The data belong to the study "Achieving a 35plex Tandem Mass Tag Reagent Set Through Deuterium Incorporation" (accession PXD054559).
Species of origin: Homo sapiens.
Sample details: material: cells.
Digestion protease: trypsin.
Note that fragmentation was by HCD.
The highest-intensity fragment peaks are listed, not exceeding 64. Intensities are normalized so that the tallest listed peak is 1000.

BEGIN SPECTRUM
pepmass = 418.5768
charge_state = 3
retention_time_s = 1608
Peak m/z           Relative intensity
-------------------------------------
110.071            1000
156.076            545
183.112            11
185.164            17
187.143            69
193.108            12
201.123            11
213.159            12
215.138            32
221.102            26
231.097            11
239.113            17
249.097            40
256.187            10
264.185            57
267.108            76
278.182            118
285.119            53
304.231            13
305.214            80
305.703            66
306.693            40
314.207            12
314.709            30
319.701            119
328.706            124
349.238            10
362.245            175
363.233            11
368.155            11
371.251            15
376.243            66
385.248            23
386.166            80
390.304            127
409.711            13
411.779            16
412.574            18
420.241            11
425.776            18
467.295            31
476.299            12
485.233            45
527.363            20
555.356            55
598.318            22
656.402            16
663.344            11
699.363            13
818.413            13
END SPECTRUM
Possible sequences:
1. (tmtpro)-LHTLVTEH (0.99)
Chemical formula: C50[13C]7H93N13[15N]2O16
Mass error: -1.2 ppm
Explained intensity: 84%
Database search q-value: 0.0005
Protein match: Large ribosomal subunit protein mL45 (MRPL45, Q9BRJ2)
Protein's organism: Homo sapiens
Cleavage: one end was not made by the enzyme
Fragment matches: imm(H) 110.071; y1 156.076; internal-VT-H2O 183.112; internal-LV-CO 185.164; internal-TL-CO 187.143; internal-VT 201.123; internal-LV 213.159; internal-TL 215.138; internal-HT-H2O 221.102; internal-TE 231.097; internal-HT 239.113; y2-H2O 267.108; b2++ 278.182; y2 285.119; cleaved tag 305.214; internal-TLV 314.207; b3-H2O++ 319.701; b3++ 328.706; y3-H2O 368.155; b4-H2O++ 376.243; b4++ 385.248; y3 386.166; a1 390.304; y7-H2O++ 409.711; parent-H2O+++ 412.574; b5-H2O++ 425.776; b6-H2O++ 476.299; y4 485.233; a2 527.363; b2 555.356; y5 598.318; b3 656.402; y6 699.363; y7-H2O 818.413